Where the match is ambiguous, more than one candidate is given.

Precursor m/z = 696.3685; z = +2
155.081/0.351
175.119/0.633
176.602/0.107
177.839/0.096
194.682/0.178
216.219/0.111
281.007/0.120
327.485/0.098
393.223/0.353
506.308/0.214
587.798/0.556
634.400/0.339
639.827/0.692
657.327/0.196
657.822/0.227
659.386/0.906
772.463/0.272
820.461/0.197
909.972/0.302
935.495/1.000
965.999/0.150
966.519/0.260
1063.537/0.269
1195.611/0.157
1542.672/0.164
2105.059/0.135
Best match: LSQQDADKIFAR
Confidence: very high
Elemental formula: C60H98N18O20
Theoretical neutral mass: 1390.7205 Da
Error: +1.4 ppm
Backbone bonds with an ion: 8 of 11
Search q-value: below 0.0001
Protein match: Hydroxyacyl-CoA dehydrogenase (NVIE_010920, A0A060HP25)
Residues: 61-72
Taxon: Nitrososphaera viennensis
Assigned peaks: 175.119 (y1) | 393.223 (y3) | 506.308 (y4) | 587.798 (y10-NH3²⁺) | 634.400 (y5) | 639.827 (y11²⁺) | 820.461 (y7) | 935.495 (y8) | 1063.537 (y9)

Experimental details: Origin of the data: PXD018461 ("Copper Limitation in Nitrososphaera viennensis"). Organism of origin: Nitrososphaera viennensis EN76. The sample: strain: EN76; material: cells; treatment: copper limitation (TETA chelator); time: 13 days; extract: TRIzol protein extract. Proteins were proteolysed with trypsin. The instrument was Q Exactive Plus. The peak lists were processed by MaxQuant, which moves fragments of known charge to their 1+ m/z.